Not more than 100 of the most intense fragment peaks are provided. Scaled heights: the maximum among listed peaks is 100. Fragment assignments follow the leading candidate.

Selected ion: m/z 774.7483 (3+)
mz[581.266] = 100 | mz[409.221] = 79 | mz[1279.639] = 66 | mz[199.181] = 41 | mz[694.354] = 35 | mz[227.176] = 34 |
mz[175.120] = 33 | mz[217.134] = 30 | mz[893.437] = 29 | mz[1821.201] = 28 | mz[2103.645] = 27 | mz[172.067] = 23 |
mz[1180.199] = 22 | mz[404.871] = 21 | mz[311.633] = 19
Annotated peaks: y1 175.120, a2 199.181, b2 227.176, y3 409.221, y5 581.266, y6 694.354, y12 1279.639
Putative peptide: LLEFNQGKLPFAAAQIGN[Deamidated]SFR (confidence 90%)
Modifications: deamidation on N18; Explained intensity: 66%; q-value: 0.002; Protein: Glycine--tRNA ligase (GARS1, P41250); Position in protein: 311-331; Protein's organism: Homo sapiens; Neutral mass: 2321.223 Da; Order not fixed by the main ion series: E3-L9, P10-Q15, G17-N18, S19-F20

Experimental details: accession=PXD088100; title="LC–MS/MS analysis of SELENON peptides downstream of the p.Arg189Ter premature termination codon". The sample was obtained from Homo sapiens. Proteolysis: trypsin. Instrument: Q Exactive; fragmentation: HCD.